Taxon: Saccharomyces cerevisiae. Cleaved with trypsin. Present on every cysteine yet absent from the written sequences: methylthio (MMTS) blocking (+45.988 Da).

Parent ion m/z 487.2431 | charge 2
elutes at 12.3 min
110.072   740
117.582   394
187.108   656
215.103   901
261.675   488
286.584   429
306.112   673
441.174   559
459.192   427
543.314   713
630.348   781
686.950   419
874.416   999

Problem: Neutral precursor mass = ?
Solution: Applying (m/z − 1.00728) × 2 yields 972.472 Da.

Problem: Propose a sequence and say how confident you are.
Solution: VDESPDIAK
Assignment confidence: 0.99
Other possibilities: -

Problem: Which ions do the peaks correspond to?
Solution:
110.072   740 unassigned
117.582   394 unassigned
187.108   656 a2
215.103   901 b2
261.675   488 unassigned
286.584   429 unassigned
306.112   673 unassigned
441.174   559 unassigned
459.192   427 unassigned
543.314   713 y5
630.348   781 y6
686.950   419 unassigned
874.416   999 y8

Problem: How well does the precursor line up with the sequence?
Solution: Calculated m/z: 487.2455; error: -4.9 ppm.

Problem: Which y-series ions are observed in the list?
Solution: y5, y6 and y8.

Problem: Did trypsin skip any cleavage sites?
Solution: None present.

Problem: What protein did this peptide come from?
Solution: Thioredoxin-3, mitochondrial (TRX3, P25372), residues 82 to 90.